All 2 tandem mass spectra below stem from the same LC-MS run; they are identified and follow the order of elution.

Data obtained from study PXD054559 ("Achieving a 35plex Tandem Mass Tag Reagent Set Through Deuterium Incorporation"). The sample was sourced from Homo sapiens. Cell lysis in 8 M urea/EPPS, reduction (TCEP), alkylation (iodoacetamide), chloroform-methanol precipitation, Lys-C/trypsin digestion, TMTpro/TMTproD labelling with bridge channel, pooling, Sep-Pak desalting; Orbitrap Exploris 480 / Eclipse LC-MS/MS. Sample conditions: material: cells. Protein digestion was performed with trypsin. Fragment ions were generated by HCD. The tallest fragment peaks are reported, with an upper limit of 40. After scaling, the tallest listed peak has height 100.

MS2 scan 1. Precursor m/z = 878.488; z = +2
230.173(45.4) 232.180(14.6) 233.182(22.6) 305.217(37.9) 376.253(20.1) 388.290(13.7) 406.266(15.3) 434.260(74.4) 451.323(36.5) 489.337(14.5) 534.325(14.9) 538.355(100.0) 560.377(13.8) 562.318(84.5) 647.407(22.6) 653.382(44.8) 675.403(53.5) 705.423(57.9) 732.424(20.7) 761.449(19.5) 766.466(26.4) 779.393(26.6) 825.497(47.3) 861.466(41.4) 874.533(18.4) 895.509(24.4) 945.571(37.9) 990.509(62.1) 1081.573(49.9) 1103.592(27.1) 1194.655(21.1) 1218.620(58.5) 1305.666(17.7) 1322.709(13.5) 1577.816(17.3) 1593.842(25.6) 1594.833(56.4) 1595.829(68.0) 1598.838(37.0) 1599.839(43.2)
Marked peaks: 305.22 -> whole tag; 406.27 -> a1; 434.26 -> b1; 451.32 -> y1; 534.33 -> a2; 538.36 -> y2; 562.32 -> b2; 647.41 -> a3; 653.38 -> y3; 675.40 -> b3; 732.42 -> b4; 766.47 -> y4; 861.47 -> b5; 895.51 -> y5; 990.51 -> b6; 1081.57 -> y7; 1103.59 -> b7; 1194.66 -> y8; 1218.62 -> b8; 1305.67 -> b9; 1322.71 -> y9
Best match: [TMTpro]-EQLGEEIDSK[TMTpro]
Reliability: very strong, 99%
Calculated mass: 1754.9547 Da
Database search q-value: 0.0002
Taxon: Homo sapiens
Residues whose order the peaks leave open: none

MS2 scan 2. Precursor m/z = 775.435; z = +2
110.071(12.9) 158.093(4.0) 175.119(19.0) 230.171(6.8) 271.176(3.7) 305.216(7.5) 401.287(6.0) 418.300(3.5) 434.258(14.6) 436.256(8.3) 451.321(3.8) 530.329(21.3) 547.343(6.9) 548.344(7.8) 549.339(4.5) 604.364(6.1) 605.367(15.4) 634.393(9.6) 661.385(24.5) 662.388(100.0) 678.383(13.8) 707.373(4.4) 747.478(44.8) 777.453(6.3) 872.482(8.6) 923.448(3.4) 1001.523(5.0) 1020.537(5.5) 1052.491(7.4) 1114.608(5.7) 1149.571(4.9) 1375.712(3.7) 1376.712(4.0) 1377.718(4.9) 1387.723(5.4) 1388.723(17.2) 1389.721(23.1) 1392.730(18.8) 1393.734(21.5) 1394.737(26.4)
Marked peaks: 158.09 -> y1-NH3; 175.12 -> y1; 271.18 -> y2-NH3; 305.22 -> whole tag; 401.29 -> y3; 436.26 -> b1; 530.33 -> y4; 549.34 -> b2; 678.38 -> b3; 777.45 -> b4; 872.48 -> y7; 1001.52 -> y8; 1020.54 -> b6; 1114.61 -> y9; 1149.57 -> b7
Best match: [TMTpro]-MIEVQDELLR
Reliability: very strong, 99%
Calculated mass: 1548.8506 Da
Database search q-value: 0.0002
Taxon: Homo sapiens
Residues whose order the peaks leave open: Q5-D6